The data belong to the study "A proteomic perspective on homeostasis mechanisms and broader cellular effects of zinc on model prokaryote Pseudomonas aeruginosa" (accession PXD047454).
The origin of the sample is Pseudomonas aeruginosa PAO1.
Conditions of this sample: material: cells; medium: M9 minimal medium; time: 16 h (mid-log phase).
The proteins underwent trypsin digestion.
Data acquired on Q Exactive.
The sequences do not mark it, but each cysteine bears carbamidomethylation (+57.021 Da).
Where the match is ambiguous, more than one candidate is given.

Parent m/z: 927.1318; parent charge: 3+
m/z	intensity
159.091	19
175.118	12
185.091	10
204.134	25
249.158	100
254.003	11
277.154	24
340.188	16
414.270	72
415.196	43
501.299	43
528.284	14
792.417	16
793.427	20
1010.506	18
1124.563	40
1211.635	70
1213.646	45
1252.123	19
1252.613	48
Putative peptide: LYTTNFTESELKDLNAFYQSPLGK
How sure: highly likely
Other contenders: none in contention
Modified residues: none | Elemental formula: C127H191N29O41 | Theoretical neutral mass: 2778.3752 Da | Precursor mass error: -0.6 ppm | From protein: DUF2059 domain-containing protein (PA0856, Q9I585) | Protein positions: 110-133 | Taxon: Pseudomonas aeruginosa | Measured neutral mass: 2778.374 Da
Labelled peaks:
185.091	SP internal
204.134	y2+
249.158	a2+
277.154	b2+
414.270	y4+
501.299	y5+
792.417	y7+
1124.563	y10+
1252.123	y22++